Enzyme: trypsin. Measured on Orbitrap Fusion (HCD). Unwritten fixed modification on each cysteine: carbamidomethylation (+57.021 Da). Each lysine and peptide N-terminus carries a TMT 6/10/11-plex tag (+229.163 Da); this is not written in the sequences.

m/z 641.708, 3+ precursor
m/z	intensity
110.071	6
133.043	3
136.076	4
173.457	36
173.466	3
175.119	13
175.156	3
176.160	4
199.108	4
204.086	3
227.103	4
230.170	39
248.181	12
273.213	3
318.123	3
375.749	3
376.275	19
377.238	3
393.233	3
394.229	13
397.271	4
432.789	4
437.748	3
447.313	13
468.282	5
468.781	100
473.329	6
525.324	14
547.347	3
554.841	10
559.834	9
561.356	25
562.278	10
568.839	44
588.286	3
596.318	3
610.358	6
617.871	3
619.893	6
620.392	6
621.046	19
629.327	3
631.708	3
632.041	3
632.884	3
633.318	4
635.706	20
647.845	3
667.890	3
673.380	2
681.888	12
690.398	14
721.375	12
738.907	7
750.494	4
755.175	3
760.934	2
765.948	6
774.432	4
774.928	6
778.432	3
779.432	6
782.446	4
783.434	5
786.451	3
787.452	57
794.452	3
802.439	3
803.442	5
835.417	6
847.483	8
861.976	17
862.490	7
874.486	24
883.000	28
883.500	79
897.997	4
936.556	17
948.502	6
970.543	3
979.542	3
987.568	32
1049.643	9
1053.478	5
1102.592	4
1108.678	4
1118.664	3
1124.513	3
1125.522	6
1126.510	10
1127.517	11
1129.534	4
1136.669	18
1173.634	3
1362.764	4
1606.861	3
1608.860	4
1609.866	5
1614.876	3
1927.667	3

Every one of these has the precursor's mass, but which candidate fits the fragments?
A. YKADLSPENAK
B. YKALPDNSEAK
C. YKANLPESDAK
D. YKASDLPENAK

A - YKADLSPENAK. Matches (b and y ions) = 25 for A, 10 for B, 11 for C and 18 for D.

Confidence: 0.99
Annotated peaks:
468.781 → b4^2
787.452 → y5
568.839 → b6^2
230.170 → intact tag
987.568 → y7
561.356 → y3
874.486 → y6
635.706 → precursor-18^3
376.275 → y1
1136.669 → b6
936.556 → b4
690.398 → y4
525.324 → b5^2
394.229 → y5^2
447.313 → y2
681.888 → b8^2
559.834 → b6-18^2
1049.643 → b5
738.907 → b9^2
765.948 → y10^2
774.928 → b10^2 13C
1108.678 → a6
136.076 → imm Y
227.103 → internal PE
1362.764 → b8
199.108 → internal PE-28
774.432 → b10^2
750.494 → b2
1102.592 → y8
1118.664 → b6-18
1173.634 → y9
393.233 → b1
375.749 → b2^2
970.543 → y7-17
437.748 → y6^2
Further peaks fit a co-eluting peptide: FTQDNLCR [z=2] - y1 175.119, y4 562.278, b4 721.375, b5 835.417, b6 948.502